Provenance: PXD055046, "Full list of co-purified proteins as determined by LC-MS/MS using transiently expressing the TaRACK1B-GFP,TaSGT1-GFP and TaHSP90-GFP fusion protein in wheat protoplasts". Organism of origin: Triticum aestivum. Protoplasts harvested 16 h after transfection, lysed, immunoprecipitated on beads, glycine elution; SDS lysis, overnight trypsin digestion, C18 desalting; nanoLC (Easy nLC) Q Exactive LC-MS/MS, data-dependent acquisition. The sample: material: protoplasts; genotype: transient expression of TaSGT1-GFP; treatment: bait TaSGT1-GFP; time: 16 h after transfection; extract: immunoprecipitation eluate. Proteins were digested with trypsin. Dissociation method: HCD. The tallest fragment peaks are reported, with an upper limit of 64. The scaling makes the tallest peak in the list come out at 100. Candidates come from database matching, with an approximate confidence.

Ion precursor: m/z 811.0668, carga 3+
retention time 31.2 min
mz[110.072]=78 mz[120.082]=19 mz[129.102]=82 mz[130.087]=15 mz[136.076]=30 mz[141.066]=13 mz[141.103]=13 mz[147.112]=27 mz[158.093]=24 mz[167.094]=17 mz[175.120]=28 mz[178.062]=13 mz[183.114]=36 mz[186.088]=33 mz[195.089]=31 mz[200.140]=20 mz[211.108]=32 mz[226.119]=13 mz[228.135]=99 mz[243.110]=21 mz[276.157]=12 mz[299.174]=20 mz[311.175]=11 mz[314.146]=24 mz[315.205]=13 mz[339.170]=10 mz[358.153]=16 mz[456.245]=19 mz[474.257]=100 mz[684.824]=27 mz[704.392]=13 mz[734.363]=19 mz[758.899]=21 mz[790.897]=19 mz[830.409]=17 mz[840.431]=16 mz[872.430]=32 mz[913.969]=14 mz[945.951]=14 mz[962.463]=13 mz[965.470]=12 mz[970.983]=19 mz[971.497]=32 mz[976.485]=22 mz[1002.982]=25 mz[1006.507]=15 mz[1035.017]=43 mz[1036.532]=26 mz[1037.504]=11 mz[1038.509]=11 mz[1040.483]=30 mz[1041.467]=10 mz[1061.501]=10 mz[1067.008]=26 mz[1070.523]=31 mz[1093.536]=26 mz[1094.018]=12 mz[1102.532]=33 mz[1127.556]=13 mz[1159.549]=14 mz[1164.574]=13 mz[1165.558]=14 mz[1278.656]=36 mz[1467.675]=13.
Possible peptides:
* INAGANFYIVGRDPAGM(+15.99)GHPTEK 0.99
Monoisotopic mass: 2430.1750 Da | Bonds covered: 14 of 22 | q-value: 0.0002 | Measured neutral mass: 2430.179 Da
Fragment assignments:
- immonium H, 110.072
- immonium F, 120.082
- y1-H2O, 129.102
- y1-NH3, 130.087
- immonium Y, 136.076
- y1, 147.112
- NA-CO internal, 158.093
- GH-CO internal, 167.094
- NA internal, 186.088
- GH internal, 195.089
- a2, 200.140
- b2-NH3, 211.108
- PAG internal, 226.119
- b2, 228.135
- NAG internal, 243.110
- y2, 276.157
- b3, 299.174
- NAGA internal, 314.146
- b4-NH3, 339.170
- y4-H2O, 456.245
- y4, 474.257
- y13++, 684.824
- y14++, 734.363
- y15-CH4SO++, 758.899
- y15++, 790.897
- y16-CH4SO++, 840.431
- y16++, 872.430
- y17-CH4SO++, 913.969
- y17++, 945.951
- y18-CH4SO++, 970.983
- y10-CH4SO, 976.485
- y18++, 1002.982
- y19-CH4SO++, 1006.507
- y20-CH4SO++, 1035.017
- y19++, 1038.509
- y10, 1040.483
- y20++, 1067.008
- y21-H2O++, 1093.536
- y21-NH3++, 1094.018
- y21++, 1102.532
- y22-CH4SO++, 1127.556
- y22++, 1159.549
- y14, 1467.675